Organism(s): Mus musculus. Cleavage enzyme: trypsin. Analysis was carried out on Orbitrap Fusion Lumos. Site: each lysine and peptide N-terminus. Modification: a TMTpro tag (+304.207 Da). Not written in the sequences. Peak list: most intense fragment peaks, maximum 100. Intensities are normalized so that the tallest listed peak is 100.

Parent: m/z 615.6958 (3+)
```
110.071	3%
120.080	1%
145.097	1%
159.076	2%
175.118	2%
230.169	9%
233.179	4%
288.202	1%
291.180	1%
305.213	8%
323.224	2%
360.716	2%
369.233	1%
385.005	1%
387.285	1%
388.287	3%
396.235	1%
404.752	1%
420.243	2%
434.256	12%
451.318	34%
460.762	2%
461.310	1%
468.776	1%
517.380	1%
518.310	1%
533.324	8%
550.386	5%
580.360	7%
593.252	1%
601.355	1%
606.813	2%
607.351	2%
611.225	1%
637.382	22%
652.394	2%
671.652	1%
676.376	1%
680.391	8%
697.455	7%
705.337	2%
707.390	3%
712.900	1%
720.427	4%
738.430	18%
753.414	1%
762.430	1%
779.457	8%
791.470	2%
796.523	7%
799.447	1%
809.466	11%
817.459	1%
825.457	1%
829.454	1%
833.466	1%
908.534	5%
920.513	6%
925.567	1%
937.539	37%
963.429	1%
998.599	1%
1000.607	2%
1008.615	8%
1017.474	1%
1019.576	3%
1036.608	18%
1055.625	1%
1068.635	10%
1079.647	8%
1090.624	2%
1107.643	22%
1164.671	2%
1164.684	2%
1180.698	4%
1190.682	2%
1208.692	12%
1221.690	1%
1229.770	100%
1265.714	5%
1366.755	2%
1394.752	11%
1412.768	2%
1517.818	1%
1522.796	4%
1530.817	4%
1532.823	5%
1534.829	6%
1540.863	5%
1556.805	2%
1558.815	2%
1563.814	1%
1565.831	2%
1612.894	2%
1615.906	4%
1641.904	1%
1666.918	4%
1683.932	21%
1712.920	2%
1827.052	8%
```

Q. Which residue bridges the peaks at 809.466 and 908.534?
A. The gap comes to 99.068. The residue that fits is valine (V), residue mass 99.068.

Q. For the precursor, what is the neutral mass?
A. 1844.066 Da, obtained as 3 × (m/z − 1.00728).

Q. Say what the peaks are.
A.
937.539: b5
451.318: y1
1107.643: b7
637.382: y3
1036.608: b6
738.430: y4
1208.692: b8
1394.752: b10
809.466: y5
1079.647: a7
305.213: whole tag
1008.615: a6
580.360: y2
920.513: b5-NH3
1265.714: b9
908.534: y6
1180.698: a8
720.427: b3-NH3
1019.576: b6-NH3
1366.755: y10-H2O
1190.682: b8-H2O
791.470: b4-NH3
360.716: b3-NH3++
607.351: b2-NH3
159.076: internal TG
1090.624: b7-NH3
460.762: b5-NH3++
369.233: b3++
404.752: b4++
461.310: b1
396.235: b4-NH3++
1221.690: y9

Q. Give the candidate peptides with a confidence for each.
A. RYLAEVATGEK (very strong, 99%)

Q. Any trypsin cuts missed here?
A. The sequence shows 1: after R1.